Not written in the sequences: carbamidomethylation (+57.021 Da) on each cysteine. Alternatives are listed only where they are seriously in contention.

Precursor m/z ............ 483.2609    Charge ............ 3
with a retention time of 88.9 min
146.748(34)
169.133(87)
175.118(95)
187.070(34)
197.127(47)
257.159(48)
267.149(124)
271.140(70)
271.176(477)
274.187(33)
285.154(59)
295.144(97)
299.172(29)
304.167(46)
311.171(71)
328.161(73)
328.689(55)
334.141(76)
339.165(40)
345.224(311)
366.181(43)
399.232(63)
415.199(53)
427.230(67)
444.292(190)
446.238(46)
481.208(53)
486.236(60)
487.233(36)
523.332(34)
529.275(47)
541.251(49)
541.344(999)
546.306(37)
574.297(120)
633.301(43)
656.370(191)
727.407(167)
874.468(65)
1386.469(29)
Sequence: AAQGVFFADPVAVR (0.99)
Calculated mass: 1446.7619 Da
Intensity explained: 87%
Bonds covered: 11 of 13
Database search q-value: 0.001
Precursor neutral mass: 1446.761 Da
Peak labels: internal PV-CO at 169.133 | y1+ at 175.118 | internal AD at 187.070 | internal PV at 197.127 | y2-NH3+ at 257.159 | internal FF-CO at 267.149 | b3+ at 271.140 | y5++ at 271.176 | y2+ at 274.187 | internal QGV at 285.154 | internal FF at 295.144 | internal GVF at 304.167 | b4+ at 328.161 | y6++ at 328.689 | internal FAD at 334.141 | y3+ at 345.224 | internal FFA at 366.181 | a5+ at 399.232 | b5+ at 427.230 | y4+ at 444.292 | internal FFAD at 481.208 | y5+ at 541.344 | a6+ at 546.306 | b6+ at 574.297 | y6+ at 656.370 | y7+ at 727.407 | y8+ at 874.468

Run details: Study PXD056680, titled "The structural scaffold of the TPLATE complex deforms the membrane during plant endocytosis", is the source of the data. The specimen is from Arabidopsis thaliana. Peptides were generated by digestion with trypsin.